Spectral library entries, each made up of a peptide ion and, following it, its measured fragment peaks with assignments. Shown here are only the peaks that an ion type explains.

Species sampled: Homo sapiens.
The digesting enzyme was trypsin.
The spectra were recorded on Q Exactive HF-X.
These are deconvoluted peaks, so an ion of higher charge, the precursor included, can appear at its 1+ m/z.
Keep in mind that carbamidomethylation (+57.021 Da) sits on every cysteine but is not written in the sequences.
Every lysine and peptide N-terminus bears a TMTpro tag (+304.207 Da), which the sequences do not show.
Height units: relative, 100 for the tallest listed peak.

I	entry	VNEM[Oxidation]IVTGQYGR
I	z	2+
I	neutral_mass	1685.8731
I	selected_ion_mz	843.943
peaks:
1219.609 100 (y11-CH4SO)
1105.566 20 (y10-CH4SO)
976.521 65 (y9-CH4SO)
942.558 16 (b6-CH4SO)
893.484 16 (y8)
794.407 19 (b4)
780.400 24 (y7)
730.406 33 (b4-CH4SO)
681.332 25 (y6)
664.306 18 (y6-NH3)
647.369 34 (b3)
619.375 23 (a3)
580.285 52 (y5)
523.266 13 (y4)
518.326 20 (b2)
490.331 16 (a2)
404.283 73 (b1)
378.177 18 (y3-NH3)
376.288 58 (a1)
305.214 76 (tag ion)
175.119 65 (y1)
158.093 18 (y1-NH3)
136.076 16 (immonium Y)
112.087 12 (immonium R-NH3)
Assignment confidence: 0.99

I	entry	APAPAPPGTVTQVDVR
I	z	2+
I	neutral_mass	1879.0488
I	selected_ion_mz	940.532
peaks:
1880.066 18 (prec)
1504.813 74 (y15)
1486.791 4 (y15-H2O)
1407.762 4 (y14)
1336.724 42 (y13)
1319.691 2 (y13-NH3)
1239.669 5 (y12)
1168.633 60 (y11)
1151.607 8 (y11-NH3)
1150.619 4 (y11-H2O)
1071.580 15 (y10)
974.526 4 (y9)
816.454 2 (y7)
717.389 4 (y6)
712.432 21 (b5)
684.438 7 (a5)
553.298 2 (int(PPGTVT))
544.342 29 (b3)
516.347 11 (a3)
473.305 5 (b2)
452.251 2 (int(PPGTV))
434.239 3 (int(PAPAP))
389.215 3 (y3)
376.252 100 (b1)
353.182 2 (int(PPGT))
348.257 35 (a1)
337.187 4 (int(PAPA))
305.214 20 (tag ion)
274.188 76 (y2)
266.150 4 (int(PAP))
257.161 3 (y2-NH3)
175.119 14 (y1)
169.097 8 (int(PA))
141.102 4 (int(PA-CO))
Assignment confidence: 0.99

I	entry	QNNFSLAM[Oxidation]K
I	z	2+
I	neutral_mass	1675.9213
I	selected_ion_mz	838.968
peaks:
1676.929 25 (prec)
1180.667 24 (y8-CH4SO)
1162.621 37 (b8-CH4SO)
1079.582 90 (b7)
1008.546 68 (b6)
990.535 23 (b6-H2O)
980.551 42 (a6)
952.582 34 (y6-CH4SO)
895.462 92 (b5)
877.451 20 (b5-H2O)
869.507 19 (y5)
867.467 22 (a5)
808.429 74 (b4)
805.515 40 (y5-CH4SO)
780.434 70 (a4)
718.480 32 (y4-CH4SO)
669.396 19 (y3)
661.361 73 (b3)
633.365 27 (a3)
605.396 83 (y3-CH4SO)
598.357 19 (y2)
547.317 40 (b2)
534.358 99 (y2-CH4SO)
451.321 100 (y1)
433.274 95 (b1)
405.280 28 (a1)
305.215 82 (tag ion)
Assignment confidence: 0.99

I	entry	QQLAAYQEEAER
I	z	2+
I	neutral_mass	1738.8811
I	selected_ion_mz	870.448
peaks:
1739.891 100 (prec)
1307.624 25 (y11)
1290.599 8 (y11-NH3)
1179.565 21 (y10)
1107.612 4 (b7)
1066.481 29 (y9)
995.443 16 (y8)
979.555 9 (b6)
924.398 9 (y7)
816.491 31 (b5)
761.344 6 (y6)
745.454 29 (b4)
674.417 18 (b3)
646.422 6 (a3)
633.285 6 (y5)
561.333 26 (b2)
533.337 5 (a2)
504.241 20 (y4)
433.274 31 (b1)
405.278 10 (a1)
375.199 25 (y3)
305.214 15 (tag ion)
287.135 5 (y2-NH3)
175.119 60 (y1)
158.093 8 (y1-NH3)
136.076 11 (immonium Y)
112.087 5 (immonium R-NH3)
Assignment confidence: 0.99